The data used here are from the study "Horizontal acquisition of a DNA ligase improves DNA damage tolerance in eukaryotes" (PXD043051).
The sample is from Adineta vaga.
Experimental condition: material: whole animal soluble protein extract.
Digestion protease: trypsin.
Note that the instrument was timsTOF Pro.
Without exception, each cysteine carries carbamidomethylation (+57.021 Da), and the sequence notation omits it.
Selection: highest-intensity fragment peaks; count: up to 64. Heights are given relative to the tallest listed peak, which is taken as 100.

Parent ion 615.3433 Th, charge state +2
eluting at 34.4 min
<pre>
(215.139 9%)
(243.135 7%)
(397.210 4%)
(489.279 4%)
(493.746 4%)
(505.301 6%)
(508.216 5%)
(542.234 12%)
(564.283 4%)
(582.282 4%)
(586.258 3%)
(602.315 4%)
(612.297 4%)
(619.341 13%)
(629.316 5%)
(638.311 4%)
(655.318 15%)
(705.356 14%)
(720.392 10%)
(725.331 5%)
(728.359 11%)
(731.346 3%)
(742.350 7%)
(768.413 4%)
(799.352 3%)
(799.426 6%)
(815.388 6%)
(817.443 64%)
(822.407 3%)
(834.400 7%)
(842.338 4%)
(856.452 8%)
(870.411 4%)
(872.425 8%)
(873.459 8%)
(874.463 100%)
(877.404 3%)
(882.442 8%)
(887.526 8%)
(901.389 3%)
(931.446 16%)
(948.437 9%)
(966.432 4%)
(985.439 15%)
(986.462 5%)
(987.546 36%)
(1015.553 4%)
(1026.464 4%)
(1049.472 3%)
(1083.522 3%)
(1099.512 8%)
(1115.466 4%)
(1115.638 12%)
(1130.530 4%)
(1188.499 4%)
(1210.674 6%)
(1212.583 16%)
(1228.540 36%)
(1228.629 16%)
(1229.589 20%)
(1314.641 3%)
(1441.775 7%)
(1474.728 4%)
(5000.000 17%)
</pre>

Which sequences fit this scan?
ELIGPTNSTVAK (confidence 99%)

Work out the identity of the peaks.
505.301 (y5); 619.341 (y6); 720.392 (y7); 817.443 (y8); 874.463 (y9); 987.546 (y10); 243.135 (b2); 602.315 (y6-NH3); 799.426 (y8-H2O); 856.452 (y9-H2O); 215.139 (a2)

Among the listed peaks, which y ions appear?
y5, y6, y7, y8, y9 and y10.

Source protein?
Nucleoside diphosphate kinase-like domain-containing protein (XAT740_LOCUS29622, A0A815EIE5, Adineta ricciae), residues 139 to 150 (shared; other genes: 1).